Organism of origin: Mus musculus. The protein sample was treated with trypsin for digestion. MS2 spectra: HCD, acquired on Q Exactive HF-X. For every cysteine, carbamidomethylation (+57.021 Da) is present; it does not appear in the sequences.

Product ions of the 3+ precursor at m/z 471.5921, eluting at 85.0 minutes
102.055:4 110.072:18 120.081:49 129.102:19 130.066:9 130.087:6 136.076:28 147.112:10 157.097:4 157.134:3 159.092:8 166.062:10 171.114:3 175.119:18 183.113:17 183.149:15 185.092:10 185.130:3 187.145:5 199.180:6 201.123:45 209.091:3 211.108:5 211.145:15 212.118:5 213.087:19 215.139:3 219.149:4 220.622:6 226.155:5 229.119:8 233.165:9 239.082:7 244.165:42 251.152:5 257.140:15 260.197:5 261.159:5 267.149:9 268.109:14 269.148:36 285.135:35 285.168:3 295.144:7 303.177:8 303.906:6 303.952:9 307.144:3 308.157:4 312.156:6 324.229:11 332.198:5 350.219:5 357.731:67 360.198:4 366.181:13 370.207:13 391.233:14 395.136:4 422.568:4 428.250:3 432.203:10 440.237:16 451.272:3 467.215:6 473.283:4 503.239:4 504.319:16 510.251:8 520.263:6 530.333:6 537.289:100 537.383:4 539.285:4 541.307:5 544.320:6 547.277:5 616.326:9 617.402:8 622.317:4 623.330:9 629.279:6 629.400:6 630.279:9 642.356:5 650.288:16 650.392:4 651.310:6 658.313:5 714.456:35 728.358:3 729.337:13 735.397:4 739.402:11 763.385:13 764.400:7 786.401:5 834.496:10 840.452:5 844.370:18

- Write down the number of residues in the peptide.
  11 amino acid residues.

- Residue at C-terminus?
  The residue is arginine (R).

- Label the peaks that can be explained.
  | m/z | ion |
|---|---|
| 110.072 | imm. H |
| 120.081 | imm. F |
| 175.119 | y1+ |
| 220.622 | y3++ |
| 257.140 | a2+ |
| 269.148 | y4++ |
| 285.135 | b2+ |
| 285.168 | y2-H2O+ |
| 303.177 | y2+ |
| 324.229 | int. LLP |
| 332.198 | int. FAL |
| 366.181 | int. FFA |
| 422.568 | y10+++ |
| 432.203 | b3+ |
| 440.237 | y3+ |
| 503.239 | int. HFFA |
| 520.263 | y4-NH3+ |
| 537.289 | y4+ |
| 834.496 | y7+ |

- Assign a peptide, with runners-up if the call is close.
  {"FHFFALLPHQR": "99%"}
Apparently also in the isolation window: IHVCLYFITPTGHSLK/4 at m/z 472.26, with y1+ 147.112, b2+ 251.152, y2+ 260.197, b3+ 350.219, b4+ 510.251, y5+ 541.307, b5+ 623.330, y6+ 642.356, b6+ 786.401, y8+ 840.452